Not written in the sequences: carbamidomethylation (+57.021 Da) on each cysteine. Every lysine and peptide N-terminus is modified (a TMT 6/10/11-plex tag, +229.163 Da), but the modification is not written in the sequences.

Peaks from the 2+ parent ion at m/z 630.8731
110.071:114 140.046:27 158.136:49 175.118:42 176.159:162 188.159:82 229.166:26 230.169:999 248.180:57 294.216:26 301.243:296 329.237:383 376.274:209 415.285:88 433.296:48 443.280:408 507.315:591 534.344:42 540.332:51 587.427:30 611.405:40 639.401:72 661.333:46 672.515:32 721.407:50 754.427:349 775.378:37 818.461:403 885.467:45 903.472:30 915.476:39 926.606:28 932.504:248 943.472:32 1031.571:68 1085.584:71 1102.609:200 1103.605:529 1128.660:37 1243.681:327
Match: VNPVDMK
Est. probability: 0.99
Modifications: only the fixed ones
Calculated monoisotopic mass: 1259.7313 Da
Precursor mass error: +0.2 ppm
Share of listed intensity explained: 67%
Cleavages seen: 6 of 6
Source protein: Replication protein A subunit (NEMVEDRAFT_v1g171280, A7SJL0)
Taxon: Nematostella vectensis
Order not fixed by the main ion series: none
Marked peaks: 230.169 intact tag | 301.243 a1 | 329.237 b1 | 376.274 y1 | 415.285 a2 | 443.280 b2 | 507.315 y2 | 540.332 b3 | 611.405 a4 | 639.401 b4 | 721.407 y4 | 754.427 b5 | 818.461 y5 | 885.467 b6 | 915.476 y6-NH3 | 932.504 y6

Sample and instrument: Source species: Nematostella vectensis. Sample details: material: decellularized mesoglea (extracellular matrix). For digestion, trypsin was used. Spectrometer: Q Exactive.